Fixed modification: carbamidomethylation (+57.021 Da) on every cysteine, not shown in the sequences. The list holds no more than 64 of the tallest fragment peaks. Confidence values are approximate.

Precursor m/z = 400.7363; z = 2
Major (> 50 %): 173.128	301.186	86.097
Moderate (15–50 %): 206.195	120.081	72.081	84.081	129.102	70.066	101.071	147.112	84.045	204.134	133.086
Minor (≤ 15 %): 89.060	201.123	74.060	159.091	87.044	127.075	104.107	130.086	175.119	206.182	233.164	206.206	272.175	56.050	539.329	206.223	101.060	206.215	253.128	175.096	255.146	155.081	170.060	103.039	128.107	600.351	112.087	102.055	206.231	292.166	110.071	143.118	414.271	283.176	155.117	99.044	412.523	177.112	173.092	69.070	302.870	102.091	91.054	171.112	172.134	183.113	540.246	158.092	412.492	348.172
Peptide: TVWLPGK
Estimated probability: 0.99
Modified residues: none; Molecular formula: C39H61N9O9; Calculated monoisotopic mass: 799.4592 Da; Mass error: -1.5 ppm; Bond coverage: 5 of 6; Species: Mus musculus; Measured neutral mass: 799.458 Da; Order taken from the database: T1-V2
Fragment matches: 70.066 (Imm-P); 72.081 (Imm-V); 74.060 (a1); 84.081 (Imm-K-NH3); 86.097 (Imm-L/I); 129.102 (y1-H2O); 130.086 (y1-NH3); 147.112 (y1); 155.081 (int PG); 159.091 (Imm-W); 173.128 (a2); 183.113 (b2-H2O); 201.123 (b2); 204.134 (y2); 283.176 (y3-H2O); 292.166 (y5-NH3++); 301.186 (y3); 414.271 (y4); 600.351 (y5)

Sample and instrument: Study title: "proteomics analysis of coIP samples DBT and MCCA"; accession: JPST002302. The specimen is from Mus musculus. The sample: treatment: IgG control pull-down. The protease here was trypsin. Spectra from Q Exactive, fragmentation method HCD.